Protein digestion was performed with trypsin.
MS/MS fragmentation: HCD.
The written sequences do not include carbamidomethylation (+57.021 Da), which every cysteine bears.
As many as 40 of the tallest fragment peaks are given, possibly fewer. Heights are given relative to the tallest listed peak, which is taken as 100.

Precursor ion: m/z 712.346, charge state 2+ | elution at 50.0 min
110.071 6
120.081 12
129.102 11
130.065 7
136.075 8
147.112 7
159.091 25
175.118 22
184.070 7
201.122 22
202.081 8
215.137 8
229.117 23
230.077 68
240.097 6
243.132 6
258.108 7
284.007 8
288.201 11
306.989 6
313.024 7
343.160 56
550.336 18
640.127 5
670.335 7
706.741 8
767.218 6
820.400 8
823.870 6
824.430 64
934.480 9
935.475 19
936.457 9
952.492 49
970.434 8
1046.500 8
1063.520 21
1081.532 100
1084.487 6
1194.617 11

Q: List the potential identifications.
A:
1. NDIEQ(deam)LCYVLR | near certain, 99%

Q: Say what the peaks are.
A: [(175.118, "y1"), (288.201, "y2"), (550.336, "y4"), (952.492, "y7"), (1081.532, "y8"), (1194.617, "y9"), (230.077, "b2"), (343.160, "b3"), (1063.520, "y8-H2O"), (202.081, "a2"), (201.122, "int(DI-CO)"), (215.137, "int(IE-CO)"), (229.117, "int(DI)"), (243.132, "int(IE)"), (136.075, "imm(Y)")]

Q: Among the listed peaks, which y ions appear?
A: y1, y2, y4, y7, y8 and y9.

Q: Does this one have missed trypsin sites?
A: None were missed.